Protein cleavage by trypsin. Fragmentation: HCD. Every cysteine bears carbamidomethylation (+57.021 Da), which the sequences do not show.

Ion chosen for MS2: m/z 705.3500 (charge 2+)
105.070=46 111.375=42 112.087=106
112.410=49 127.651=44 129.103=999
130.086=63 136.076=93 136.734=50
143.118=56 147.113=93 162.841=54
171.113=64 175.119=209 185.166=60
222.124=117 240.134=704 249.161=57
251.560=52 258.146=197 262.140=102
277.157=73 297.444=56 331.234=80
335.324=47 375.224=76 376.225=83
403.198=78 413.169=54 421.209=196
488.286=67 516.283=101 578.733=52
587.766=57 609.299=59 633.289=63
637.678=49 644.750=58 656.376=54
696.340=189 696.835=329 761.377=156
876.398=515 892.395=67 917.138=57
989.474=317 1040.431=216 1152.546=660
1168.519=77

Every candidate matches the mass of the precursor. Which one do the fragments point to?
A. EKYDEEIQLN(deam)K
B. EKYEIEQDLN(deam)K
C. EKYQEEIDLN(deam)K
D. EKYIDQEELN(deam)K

Candidate D.

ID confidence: 90%
Assignments:
* 129.10 = y1-H2O
* 240.13 = b2-H2O
* 1152.55 = y9
* 876.40 = y7
* 696.84 = precursor-NH3++
* 989.47 = y8
* 258.15 = b2
* 421.21 = b3
* 696.34 = precursor-H2O++
* 761.38 = y6
* 262.14 = y2
* 516.28 = b4-H2O
* 147.11 = y1
* 136.08 = imm Y
* 403.20 = b3-H2O
* 375.22 = y3
* 277.16 = int. YI
* 130.09 = y1-NH3
* 249.16 = int. YI-CO